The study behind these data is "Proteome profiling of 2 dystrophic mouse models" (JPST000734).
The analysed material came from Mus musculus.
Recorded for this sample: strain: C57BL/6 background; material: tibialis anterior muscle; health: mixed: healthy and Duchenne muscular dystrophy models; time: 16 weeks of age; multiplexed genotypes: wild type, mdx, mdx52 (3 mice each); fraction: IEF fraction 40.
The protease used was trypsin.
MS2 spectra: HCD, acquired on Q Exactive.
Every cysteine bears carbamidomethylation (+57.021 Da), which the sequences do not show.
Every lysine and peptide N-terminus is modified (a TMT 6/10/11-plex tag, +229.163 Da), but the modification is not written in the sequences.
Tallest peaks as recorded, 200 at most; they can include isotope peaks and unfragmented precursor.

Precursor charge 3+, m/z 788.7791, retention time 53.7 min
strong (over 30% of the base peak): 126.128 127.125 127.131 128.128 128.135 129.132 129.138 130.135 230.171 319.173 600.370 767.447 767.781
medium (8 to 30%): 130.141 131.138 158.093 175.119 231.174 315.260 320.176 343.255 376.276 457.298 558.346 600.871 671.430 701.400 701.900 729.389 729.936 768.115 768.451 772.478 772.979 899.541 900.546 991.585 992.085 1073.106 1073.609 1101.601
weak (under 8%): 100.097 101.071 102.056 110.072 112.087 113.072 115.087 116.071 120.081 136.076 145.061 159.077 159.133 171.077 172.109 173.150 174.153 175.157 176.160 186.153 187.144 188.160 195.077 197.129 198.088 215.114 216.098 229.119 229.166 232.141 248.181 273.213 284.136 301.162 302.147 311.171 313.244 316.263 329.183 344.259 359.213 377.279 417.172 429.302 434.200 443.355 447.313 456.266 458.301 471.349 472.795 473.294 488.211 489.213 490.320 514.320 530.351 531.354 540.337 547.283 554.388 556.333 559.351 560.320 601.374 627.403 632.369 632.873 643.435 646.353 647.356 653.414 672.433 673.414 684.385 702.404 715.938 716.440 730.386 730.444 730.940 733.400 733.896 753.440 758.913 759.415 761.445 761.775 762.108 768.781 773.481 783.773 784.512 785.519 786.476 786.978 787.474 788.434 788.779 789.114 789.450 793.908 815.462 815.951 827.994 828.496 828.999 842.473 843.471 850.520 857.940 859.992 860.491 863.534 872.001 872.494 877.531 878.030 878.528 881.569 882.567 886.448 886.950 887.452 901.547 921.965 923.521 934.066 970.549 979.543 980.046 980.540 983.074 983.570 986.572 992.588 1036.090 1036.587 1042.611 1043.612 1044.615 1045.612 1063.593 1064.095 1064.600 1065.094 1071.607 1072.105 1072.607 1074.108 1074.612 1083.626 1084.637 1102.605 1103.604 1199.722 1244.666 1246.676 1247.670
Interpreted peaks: 175.12 y(1) | 232.14 y(2) | 319.17 y(3) | 434.20 y(4) | 547.28 y(5) | 646.35 y(6) | 632.37 y(9)^2 | 733.40 y(11)^2 | 343.26 b(1) | 457.30 b(2) | 558.35 b(3) | 671.43 b(4) | 784.51 b(5) | 899.54 b(6) | 986.57 b(7) | 1101.60 b(8) | 729.94 b(9)^2 | 786.48 b(10)^2 | 859.99 b(11)^2 | 158.09 y(1)-17 | 215.11 y(2)-17 | 301.16 y(3)-18 | 302.15 y(3)-17 | 417.17 y(4)-17 | 729.39 y(7)-64 | 842.47 y(8)-64 | 600.37 y(9)-64^2 | 701.40 y(11)-64^2 | 540.34 b(3)-18 | 653.41 b(4)-18 | 315.26 a(1) | 429.30 a(2) | 530.35 a(3) | 643.44 a(4) | 1073.61 a(8) | 767.45 p-64^3 | 788.78 p^3 | 145.06 int. SG | 198.09 int. NT-18 | 216.10 int. NT | 229.12 int. ID | 311.17 int. NTI-18 | 329.18 int. NTI | 443.36 int. KI-28 | 471.35 int. KI | 473.29 int. DK | 673.41 int. SDKI | 112.09 imm(R-17) | 230.17 cleaved tag | 126.13 reporter ion | 127.13 reporter ion | 127.13 reporter ion | 128.13 reporter ion | 128.14 reporter ion | 129.13 reporter ion | 129.14 reporter ion | 130.14 reporter ion | 130.14 reporter ion | 131.14 reporter ion | 231.17 cleaved tag M+1 | 316.26 a(1) M+1 | 320.18 y(3) M+1 | 344.26 b(1) M+1 | 458.30 b(2) M+1 | 531.35 a(3) M+1 | 559.35 b(3) M+1 | 600.87 y(9)-64^2 M+1 | 601.37 y(9)-64^2 M+2 | 632.87 y(9)^2 M+1 | 647.36 y(6) M+1 | 672.43 b(4) M+1 | 701.90 y(11)-64^2 M+1 | 702.40 y(11)-64^2 M+2 | 730.44 b(9)^2 M+1 | 730.94 b(9)^2 M+2 | 733.90 y(11)^2 M+1 | 767.78 p-64^3 M+1 | 768.12 p-64^3 M+2 | 768.45 p-64^3 M+3 | 785.52 b(5) M+1 | 786.98 b(10)^2 M+1 | 787.47 b(10)^2 M+2 | 789.11 p^3 M+1 | 789.45 p^3 M+2 | 843.47 y(8)-64 M+1 | 860.49 b(11)^2 M+1 | 900.55 b(6) M+1 | 901.55 b(6) M+2 | 1074.61 a(8) M+1 | 1102.61 b(8) M+1 | 1103.60 b(8) M+2
Possible identities:
1. LNTIIDSDKIM[Oxidation]VLDSGR (near certain, 99%)
Modified residues: oxidation on M11 | Calculated monoisotopic mass: 2363.3136 Da | Explained intensity: 76% | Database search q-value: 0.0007 | Protein: ATP-binding cassette sub-family C member 4 (Abcc4, E9Q236)